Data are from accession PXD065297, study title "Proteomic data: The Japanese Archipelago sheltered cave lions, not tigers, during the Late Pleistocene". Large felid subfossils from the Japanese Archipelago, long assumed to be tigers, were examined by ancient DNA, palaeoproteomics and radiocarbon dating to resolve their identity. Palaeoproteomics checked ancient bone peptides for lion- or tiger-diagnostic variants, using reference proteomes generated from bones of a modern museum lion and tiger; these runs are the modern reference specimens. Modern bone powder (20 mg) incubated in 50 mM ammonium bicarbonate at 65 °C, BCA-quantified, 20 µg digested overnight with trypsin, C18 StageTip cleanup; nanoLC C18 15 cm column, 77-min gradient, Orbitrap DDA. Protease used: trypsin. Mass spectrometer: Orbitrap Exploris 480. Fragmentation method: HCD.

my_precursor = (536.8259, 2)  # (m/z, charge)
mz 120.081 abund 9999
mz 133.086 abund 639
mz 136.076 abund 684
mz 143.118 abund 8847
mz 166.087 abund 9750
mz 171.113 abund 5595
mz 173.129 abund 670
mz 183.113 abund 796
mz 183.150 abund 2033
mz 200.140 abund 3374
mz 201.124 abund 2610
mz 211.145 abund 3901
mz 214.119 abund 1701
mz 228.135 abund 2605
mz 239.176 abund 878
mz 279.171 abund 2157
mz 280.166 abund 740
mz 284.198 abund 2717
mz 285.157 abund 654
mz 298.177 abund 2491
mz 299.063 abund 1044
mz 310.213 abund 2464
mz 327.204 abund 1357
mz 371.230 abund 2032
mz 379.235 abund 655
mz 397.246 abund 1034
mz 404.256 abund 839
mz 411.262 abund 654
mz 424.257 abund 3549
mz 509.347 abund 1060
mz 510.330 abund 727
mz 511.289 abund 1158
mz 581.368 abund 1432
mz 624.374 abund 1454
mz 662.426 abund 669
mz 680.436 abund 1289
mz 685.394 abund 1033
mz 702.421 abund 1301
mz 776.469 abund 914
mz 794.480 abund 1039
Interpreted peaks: 166.087 [y1], 279.171 [y2], 702.421 [y6], 171.113 [b2], 284.198 [b3], 371.230 [b4], 581.368 [b6], 680.436 [b7], 794.480 [b8], 685.394 [y6-NH3], 662.426 [b7-H2O], 776.469 [b8-H2O], 143.118 [a2], 173.129 [int(LS-CO)], 183.113 [int(LS-H2O)], 183.150 [int(PL-CO)], 200.140 [int(NL-CO)], 201.124 [int(LS)], 211.145 [int(PL)], 214.119 [int(VN)], 228.135 [int(NL)], 280.166 [int(LSP-H2O)], 298.177 [int(LSP)], 310.213 [int(PLV)], 327.204 [int(LVN)], 397.246 [int(SPLV)], 411.262 [int(LLSP)], 424.257 [int(PLVN)], 120.081 [imm(F)]
Match: GLLSPLVNLF (almost certain)
Modified residues: none
Intensity explained: 89%
Bond coverage: 7 of 9
Neutral mass: 1071.637 Da
Cleavage: one end was not made by the enzyme
Order not fixed by the main ion series: G1-L2, P5-L6